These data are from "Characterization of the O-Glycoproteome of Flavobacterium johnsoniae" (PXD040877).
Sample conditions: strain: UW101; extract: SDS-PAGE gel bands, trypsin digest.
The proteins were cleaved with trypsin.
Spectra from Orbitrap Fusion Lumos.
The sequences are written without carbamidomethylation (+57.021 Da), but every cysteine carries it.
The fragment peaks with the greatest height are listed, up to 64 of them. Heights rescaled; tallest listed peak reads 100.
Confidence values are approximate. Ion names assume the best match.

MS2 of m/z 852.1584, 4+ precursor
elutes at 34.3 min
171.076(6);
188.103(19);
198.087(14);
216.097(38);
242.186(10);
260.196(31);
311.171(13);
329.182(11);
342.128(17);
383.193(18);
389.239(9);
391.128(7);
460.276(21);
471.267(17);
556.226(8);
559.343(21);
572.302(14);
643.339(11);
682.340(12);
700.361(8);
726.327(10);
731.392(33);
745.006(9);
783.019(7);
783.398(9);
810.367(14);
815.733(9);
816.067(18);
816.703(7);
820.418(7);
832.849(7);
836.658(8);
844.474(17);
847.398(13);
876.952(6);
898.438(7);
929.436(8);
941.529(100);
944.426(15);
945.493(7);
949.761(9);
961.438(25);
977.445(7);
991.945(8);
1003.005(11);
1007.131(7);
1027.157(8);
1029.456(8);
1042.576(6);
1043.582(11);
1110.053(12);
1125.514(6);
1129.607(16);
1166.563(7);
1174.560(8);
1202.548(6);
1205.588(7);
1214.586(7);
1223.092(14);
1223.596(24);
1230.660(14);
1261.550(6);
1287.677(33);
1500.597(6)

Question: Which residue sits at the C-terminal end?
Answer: K (lysine).

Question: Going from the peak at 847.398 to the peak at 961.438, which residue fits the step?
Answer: The gap amounts to 114.040; the matching residue is asparagine (N) at residue mass 114.043.

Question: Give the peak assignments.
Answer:
260.196	y2 +LK
389.239	y3 +E
460.276	y4 +A
559.343	y5 +V
731.392	y7 +GD
844.474	y8 +L
941.529	y9 +P
471.267	y9++
1042.576	y10 +T
1129.607	y11 +S
1230.660	y12 +T
1287.677	y13 +G
820.418	y16++ +NTH
876.952	y17++ +I
945.493	y18++ +H
1003.005	y19++ +D
1110.053	y21++ +DV
1174.560	y22++ +E
1223.092	y23++ +P
815.733	y23+++
216.097	b2 +NT
329.182	b3 +L
572.302	b5 +KD
643.339	b6 +A
700.361	b7 +G
847.398	b8 +M(ox)
961.438	b9 +N
949.761	b27+++
242.186	y2-H2O
1214.586	y23-NH3++
198.087	b2-H2O
311.171	b3-H2O
783.398	b8-CH4SO
188.103	a2
342.128	int. PED
383.193	int. PLGD
391.128	int. DAGM(ox)
556.226	int. PEDVD
816.067	y23+++ isotope
1223.596	y23++ isotope

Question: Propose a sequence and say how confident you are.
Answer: NTLKDAGM(ox)NPEDVDHINTHGTSTPLGDVAELK
Chance of being right: 99%
Could also be: none

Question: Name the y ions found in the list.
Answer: y2, y3, y4, y5, y7, y8, y9, y10, y11, y12, y13, y16, y17, y18, y19, y21, y22 and y23.

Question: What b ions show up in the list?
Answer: b2, b3, b5, b6, b7, b8, b9 and b27.

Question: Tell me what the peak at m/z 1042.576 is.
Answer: m/z 1042.576 corresponds to y10, i.e. the last 10 residues (TPLGDVAELK), charge 1+.

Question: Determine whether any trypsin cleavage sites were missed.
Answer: 1 missed, following K4.